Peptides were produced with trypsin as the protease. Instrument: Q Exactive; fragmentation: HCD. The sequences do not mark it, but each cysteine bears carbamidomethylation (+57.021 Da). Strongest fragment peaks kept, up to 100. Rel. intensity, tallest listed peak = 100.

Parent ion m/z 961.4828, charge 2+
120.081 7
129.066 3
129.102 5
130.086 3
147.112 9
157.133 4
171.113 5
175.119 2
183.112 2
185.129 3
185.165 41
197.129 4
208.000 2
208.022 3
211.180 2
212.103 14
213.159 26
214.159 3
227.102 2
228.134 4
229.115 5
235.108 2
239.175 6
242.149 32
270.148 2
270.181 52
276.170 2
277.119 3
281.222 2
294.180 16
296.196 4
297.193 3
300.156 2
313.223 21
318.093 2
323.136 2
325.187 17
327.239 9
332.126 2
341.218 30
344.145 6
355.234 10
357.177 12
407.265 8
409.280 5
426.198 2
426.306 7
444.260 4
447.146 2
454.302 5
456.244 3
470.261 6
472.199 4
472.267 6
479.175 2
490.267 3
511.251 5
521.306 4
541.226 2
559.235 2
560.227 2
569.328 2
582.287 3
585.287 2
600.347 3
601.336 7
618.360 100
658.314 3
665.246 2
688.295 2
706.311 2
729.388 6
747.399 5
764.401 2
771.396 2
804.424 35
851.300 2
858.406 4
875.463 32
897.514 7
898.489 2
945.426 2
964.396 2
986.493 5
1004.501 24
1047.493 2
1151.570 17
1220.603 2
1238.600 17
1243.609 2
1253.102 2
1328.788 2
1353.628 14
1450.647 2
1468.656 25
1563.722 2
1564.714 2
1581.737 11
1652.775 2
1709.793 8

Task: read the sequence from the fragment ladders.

Taking the precursor at m/z 961.4828 with its charge of 2+, we get a neutral mass of 1920.951 Da.

y ladder from the C-terminus, baseline water + proton = 19.018:
y1 147.112: +128.094 = K
y2 294.180: +147.068 = F
y3 407.265: +113.085 = L/I
y4 521.306: +114.041 = N
y5 618.360: +97.054 = P
y6 747.399: +129.039 = E
y7 804.424: +57.025 = G
y8 875.463: +71.039 = A
y9 1004.501: +129.038 = E
y10 1151.570: +147.069 = F
y11 1238.600: +87.030 = S
y12 1353.628: +115.028 = D
y13 1468.656: +115.028 = D
y14 1581.737: +113.081 = L/I
y15 1652.775: +71.038 = A
y16 1709.793: +57.018 = G
From the final y ion to the full peptide (MH+): 212.17 = tentatively L/I + V, order unknown

From the N-terminus, the b series, with one proton (1.007) as its origin:
b2 213.159: +212.152 = tentatively L/I + V, order unknown
b3 270.181: +57.022 = G
b4 341.218: +71.037 = A
b5 454.302: +113.084 = L/I
b6 569.328: +115.026 = D
b? 1047.493: +478.165 = unidentified residues

Reading, N- to C-terminus: [212.152 Da]GALDDSFEAGEPNLFK (unresolved stretches are given as masses). Each L may be isoleucine.

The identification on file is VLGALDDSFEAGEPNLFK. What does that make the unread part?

Gap 212.152 -> VL (212.152)
The peptide's calculated mass is 1920.947 Da.

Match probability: 99%
Peak labels: 147.112 (y1), 294.180 (y2), 407.265 (y3), 521.306 (y4), 618.360 (y5), 747.399 (y6), 804.424 (y7), 875.463 (y8), 1004.501 (y9), 1151.570 (y10), 1238.600 (y11), 1353.628 (y12), 1468.656 (y13), 1581.737 (y14), 1652.775 (y15), 1709.793 (y16), 213.159 (b2), 270.181 (b3), 341.218 (b4), 454.302 (b5), 569.328 (b6), 1047.493 (b10), 129.102 (y1-H2O), 130.086 (y1-NH3), 276.170 (y2-H2O), 601.336 (y5-NH3), 729.388 (y6-H2O), 986.493 (y9-H2O), 1450.647 (y13-H2O), 1563.722 (y14-H2O), 1564.714 (y14-NH3), 185.165 (a2), 313.223 (a4), 426.306 (a5), 129.066 (int GA), 157.133 (int AL-CO), 171.113 (int LG), 185.129 (int AL), 212.103 (int PN), 227.102 (int EP), 228.134 (int NL), 235.108 (int SF), 242.149 (int LGA), 277.119 (int FE), 300.156 (int ALD), 318.093 (int DDS), 325.187 (int PNL), 344.145 (int LDD), 355.234 (int LGAL), 357.177 (int GALD), 479.175 (int DSFE), 120.081 (immonium F)